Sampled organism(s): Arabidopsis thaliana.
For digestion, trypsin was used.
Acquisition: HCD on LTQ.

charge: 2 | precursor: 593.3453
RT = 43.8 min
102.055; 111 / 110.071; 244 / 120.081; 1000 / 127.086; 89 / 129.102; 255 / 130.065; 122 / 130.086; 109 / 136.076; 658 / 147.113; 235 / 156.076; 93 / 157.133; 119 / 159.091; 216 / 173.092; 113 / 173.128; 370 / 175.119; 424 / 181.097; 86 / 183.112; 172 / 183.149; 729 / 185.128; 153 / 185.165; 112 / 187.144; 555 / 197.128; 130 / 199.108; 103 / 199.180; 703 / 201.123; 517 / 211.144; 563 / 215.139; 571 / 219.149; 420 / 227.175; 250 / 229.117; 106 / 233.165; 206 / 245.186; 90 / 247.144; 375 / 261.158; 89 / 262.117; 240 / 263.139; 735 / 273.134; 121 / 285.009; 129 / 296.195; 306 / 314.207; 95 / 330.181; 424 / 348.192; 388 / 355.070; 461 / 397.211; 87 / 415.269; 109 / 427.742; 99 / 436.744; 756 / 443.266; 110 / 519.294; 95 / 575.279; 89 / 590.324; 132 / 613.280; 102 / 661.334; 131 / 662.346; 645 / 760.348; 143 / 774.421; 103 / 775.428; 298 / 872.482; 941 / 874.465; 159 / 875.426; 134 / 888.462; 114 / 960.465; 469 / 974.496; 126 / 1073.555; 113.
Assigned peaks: 173.128: a2, 175.119: y1, 183.112: b2-H2O, 201.123: b2, 296.195: b3-H2O, 314.207: b3, 427.742: y8-H2O++, 436.744: y8++, 662.346: y6, 775.428: y7, 872.482: y8
Peptide candidates: {"LSLPLGTTLDR": "99%"}
Mods: none | Elemental formula: C52H92N14O17 | Error: -0.4 ppm | Cleavages seen: 5 of 10 | Stretches of unproven order: L1-S2, G6-D10
Likely also present: ILSLFSESYK (2+, m/z 593.82): 147.113: y1, 227.175: b2, 613.280: y5, 760.348: y6, 960.465: y8, 1073.555: y9